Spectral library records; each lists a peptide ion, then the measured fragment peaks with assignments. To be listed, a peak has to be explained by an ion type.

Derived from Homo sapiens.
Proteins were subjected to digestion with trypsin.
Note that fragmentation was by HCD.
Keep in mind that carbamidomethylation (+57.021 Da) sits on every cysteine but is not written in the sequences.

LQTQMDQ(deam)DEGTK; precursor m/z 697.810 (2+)
225.124[13] [b2-NH3] 230.113[5] [QT internal] 242.150[72] [b2] 343.198[7] [b3] 434.228[5] [y4]
568.232[6] [y10-H2O^2+] 577.240[17] [y10^2+] 632.255[5] [y11-H2O^2+] 678.292[5] [y6] 688.807[57] [prec-H2O^2+]
793.325[25] [y7] 924.361[35] [y8] 1052.419[15] [y9] 1153.469[100] [y10]
Certainty: confident

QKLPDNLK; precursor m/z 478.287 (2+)
129.103[48] [y1-H2O] 130.087[9] [y1-NH3] 147.114[16] [y1] 239.152[28] [b2-H2O] 240.136[35] [b2-NH3]
260.200[5] [y2] 327.133[12] [PDN internal] 352.238[9] [b3-H2O] 353.221[28] [b3-NH3] 357.216[3] [y3-NH3]
370.247[8] [b3] 374.242[16] [y3] 440.218[11] [LPDN internal] 469.281[71] [prec-H2O^2+] 489.270[7] [y4]
564.318[5] [b5-H2O] 568.312[3] [y5-H2O] 586.325[100] [y5] 678.363[3] [b6-H2O] 679.351[3] [b6-NH3]
699.410[51] [y6] 791.447[6] [b7-H2O]
Certainty: confident

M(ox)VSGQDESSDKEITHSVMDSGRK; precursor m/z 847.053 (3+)
219.117[100] [a2] 247.112[48] [b2] 270.147[8] [b3-CH4SO] 334.145[23] [b3] 447.269[34] [y4]
508.754[13] [y9^2+] 559.278[10] [y10^2+] 693.337[18] [y6] 744.389[10] [y13^2+] 765.021[23] [y21^3+]
792.409[15] [y7] 825.724[42] [prec-CH4SO^3+] 826.056[74] [prec-CH4SO^3+ isotope] 841.052[17] [prec-H2O^3+] 841.385[35] [prec-NH3^3+]
845.419[9] [y15^2+] 879.439[33] [y8] 888.937[16] [y16^2+] 889.431[21] [y16^2+ isotope] 953.459[16] [y17^2+]
1010.971[26] [y18^2+] 1016.495[15] [y9] 1074.995[10] [y19^2+] 1103.511[41] [y20^2+] 1117.544[14] [y10]
1138.022[11] [y21-H2O^2+] 1138.523[20] [y21-NH3^2+] 1147.027[96] [y21^2+]
Certainty: confident

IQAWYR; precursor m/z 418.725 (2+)
136.076[25] [immonium Y] 158.093[10] [y1-NH3] 159.092[5] [immonium W] 175.119[40] [y1] 225.124[14] [b2-NH3]
242.150[17] [b2] 258.123[10] [AW internal] 321.156[19] [y2-NH3] 338.182[14] [y2] 507.237[4] [y3-NH3]
524.264[19] [y3] 595.300[100] [y4] 706.331[27] [y5-NH3] 723.358[23] [y5]
Certainty: confident